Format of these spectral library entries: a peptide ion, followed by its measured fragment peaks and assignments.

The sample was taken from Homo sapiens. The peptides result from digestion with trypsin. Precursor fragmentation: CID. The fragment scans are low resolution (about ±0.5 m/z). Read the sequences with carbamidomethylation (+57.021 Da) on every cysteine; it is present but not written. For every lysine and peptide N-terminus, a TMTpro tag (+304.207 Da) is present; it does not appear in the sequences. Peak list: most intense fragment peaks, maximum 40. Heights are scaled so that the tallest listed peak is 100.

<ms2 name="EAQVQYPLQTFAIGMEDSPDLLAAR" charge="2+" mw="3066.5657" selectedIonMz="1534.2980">
<masses>543.49 544.54 633.41 634.41 732.44 733.32 842.55 843.50 860.55 861.53 957.62 979.67 995.63 1023.64 1024.58 1086.64 1233.84 1234.77 1274.72 1275.75 1361.88 1362.88 1387.84 1388.86 1458.88 1459.91 1463.96 1468.15 1591.97 1606.04 1606.96 1609.99 1610.95 1681.05 1682.07 1707.05 1708.03 1794.08 1795.06 1796.10</masses>
<heights>41 10 34 10 32 10 80 41 72 24 11 12 16 100 46 15 16 16 85 86 23 15 24 25 22 19 13 10 9 22 18 12 11 18 21 15 29 30 45 11</heights>
<ion>"y5" "y5 13C" "b3" "b3 13C" "b4" "b4 13C" "y8" "y8 13C" "b5" "b5 13C" "y9" "" "a6" "b6" "b6 13C" "y10" "b8" "" "y12" "y12 13C" "b9" "b9 13C" "y13" "y13 13C" "y14" "y14 13C" "" "" "b11-H2O" "y15" "y15 13C" "b11" "b11 13C" "b12" "b12 13C" "y16" "" "b13" "" ""</ion>
</ms2>
Est. probability: 99%

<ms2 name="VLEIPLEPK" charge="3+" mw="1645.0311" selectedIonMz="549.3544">
<masses>183.12 211.19 274.79 305.25 306.07 312.19 319.36 330.14 339.27 340.22 341.17 380.23 387.24 388.35 389.28 395.33 428.87 435.38 444.40 451.37 452.35 453.25 461.38 471.32 485.37 500.95 530.38 543.50 646.46 677.46 741.57 758.61 759.54 760.53 761.68 790.56 969.77 970.74 1098.80 1099.78</masses>
<heights>7 10 33 4 1 3 2 4 3 52 10 2 1 10 1 1 23 3 64 18 2 2 2 2 22 3 7 2 6 5 2 6 100 27 2 2 3 2 12 4</heights>
<ion>"" "" "y2²⁺" "" "" "" "" "" "y3²⁺" "" "" "b4²⁺" "" "" "" "" "b5²⁺" "y5-H2O²⁺" "y5²⁺" "y1" "y1 13C" "" "" "" "b6²⁺" "y6²⁺" "y2-H2O" "" "b3" "y3" "" "" "b4" "b4 13C" "" "y4" "b6" "b6 13C" "b7" "b7 13C"</ion>
</ms2>
Est. probability: 99%